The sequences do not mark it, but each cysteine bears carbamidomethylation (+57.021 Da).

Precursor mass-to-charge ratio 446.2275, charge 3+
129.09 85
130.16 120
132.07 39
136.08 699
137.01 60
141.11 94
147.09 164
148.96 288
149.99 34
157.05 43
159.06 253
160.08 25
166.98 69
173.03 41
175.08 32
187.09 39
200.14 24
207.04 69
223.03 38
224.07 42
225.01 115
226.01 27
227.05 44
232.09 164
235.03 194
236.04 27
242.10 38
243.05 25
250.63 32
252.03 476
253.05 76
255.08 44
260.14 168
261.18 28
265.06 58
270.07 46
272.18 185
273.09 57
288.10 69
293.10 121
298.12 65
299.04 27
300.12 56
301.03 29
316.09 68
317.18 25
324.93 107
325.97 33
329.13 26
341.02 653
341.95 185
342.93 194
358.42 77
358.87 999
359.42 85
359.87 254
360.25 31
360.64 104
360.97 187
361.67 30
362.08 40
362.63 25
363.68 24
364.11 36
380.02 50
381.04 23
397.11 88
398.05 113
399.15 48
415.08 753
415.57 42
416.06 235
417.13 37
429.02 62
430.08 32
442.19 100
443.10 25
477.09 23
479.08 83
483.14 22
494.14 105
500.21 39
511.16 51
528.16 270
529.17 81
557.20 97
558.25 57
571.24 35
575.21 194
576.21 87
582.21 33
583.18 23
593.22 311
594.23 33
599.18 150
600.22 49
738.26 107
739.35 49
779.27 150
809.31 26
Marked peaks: y1 +K 147.09, y2 +L 260.14, y4 +EW 575.21, y5 +Y 738.26, y6 +A 809.31, b2 +NH 252.03, b3 +Y 415.08, b4 +L 528.16, b5 +A 599.18, y4-H2O 557.20, b2-NH3 235.03, b3-H2O 397.11, b3-NH3 398.05, b4-NH3 511.16, imm(Y) 136.08, imm(W) 159.06, b4 iso1 529.17, y4 iso1 576.21, b5 iso1 600.22, y5 iso1 739.35
Match: NHYLAYEWLK
Confidence: confident, 99%
Modified residues: none; Molecular formula: C65H89N15O16; Calculated monoisotopic mass: 1335.6612 Da; Explained intensity: 36%; Cleavages seen: 7 of 9; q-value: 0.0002; From protein: Glycine amidinotransferase (Tery_3130, Q10ZR4); Observed mass: 1335.661 Da

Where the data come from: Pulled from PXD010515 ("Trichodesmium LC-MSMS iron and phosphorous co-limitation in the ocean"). Sample from Trichodesmium erythraeum IMS101. Protease for the digest: trypsin. Measured on Orbitrap Fusion. The fragment scans are low resolution (about ±0.5 m/z).